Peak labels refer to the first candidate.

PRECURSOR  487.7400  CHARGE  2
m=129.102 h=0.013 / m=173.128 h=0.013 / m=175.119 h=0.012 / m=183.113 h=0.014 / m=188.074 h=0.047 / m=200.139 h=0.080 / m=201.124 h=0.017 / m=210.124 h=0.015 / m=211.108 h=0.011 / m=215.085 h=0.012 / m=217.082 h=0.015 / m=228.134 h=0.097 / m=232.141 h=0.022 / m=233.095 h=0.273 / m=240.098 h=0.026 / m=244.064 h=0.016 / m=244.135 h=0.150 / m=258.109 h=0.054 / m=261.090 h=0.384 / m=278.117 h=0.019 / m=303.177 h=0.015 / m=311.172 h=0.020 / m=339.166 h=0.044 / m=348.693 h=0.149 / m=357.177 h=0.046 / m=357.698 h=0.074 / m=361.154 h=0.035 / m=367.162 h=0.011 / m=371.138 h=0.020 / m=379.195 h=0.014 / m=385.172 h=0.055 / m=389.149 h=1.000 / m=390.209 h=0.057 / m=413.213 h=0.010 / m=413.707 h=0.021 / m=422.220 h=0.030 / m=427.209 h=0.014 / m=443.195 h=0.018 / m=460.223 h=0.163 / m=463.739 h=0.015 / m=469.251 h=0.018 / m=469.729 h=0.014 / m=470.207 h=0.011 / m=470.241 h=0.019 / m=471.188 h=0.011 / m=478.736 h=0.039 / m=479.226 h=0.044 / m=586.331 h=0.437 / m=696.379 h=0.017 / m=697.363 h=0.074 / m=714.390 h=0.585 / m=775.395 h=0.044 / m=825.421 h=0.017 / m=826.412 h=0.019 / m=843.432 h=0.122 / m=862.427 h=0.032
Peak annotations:
- y1, 175.12
- y2, 232.14
- y3, 303.18
- y4, 390.21
- y5(2+), 244.14
- y6, 586.33
- y7, 714.39
- y7(2+), 357.70
- y8, 843.43
- y8(2+), 422.22
- b2, 261.09
- b3, 389.15
- y5-18, 469.25
- y5-17, 470.24
- y7-18, 696.38
- y7-17, 697.36
- y7-18(2+), 348.69
- y8-18, 825.42
- y8-17, 826.41
- y8-18(2+), 413.21
- y8-17(2+), 413.71
- b3-18, 371.14
- b4-18, 470.21
- b4-17, 471.19
- a2, 233.10
- a3, 361.15
- precursor-18(2+), 478.74
- precursor-17(2+), 479.23
- QV-28 internal, 200.14
- QV internal, 228.13
- EQ-18 internal, 240.10
- EQ internal, 258.11
- EQV-18 internal, 339.17
- EQV internal, 357.18
Putative IDs:
1. MEQVPSAGR [99%]
Molecular formula: C39H67N13O14S | Calculated mass: 973.4651 Da | Matched intensity: 87% | Cleavages seen: 8 of 8 | Measured neutral mass: 973.465 Da

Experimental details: The sample: run type: standard. Fragmentation type: HCD. These are synthetic peptides, not a digest.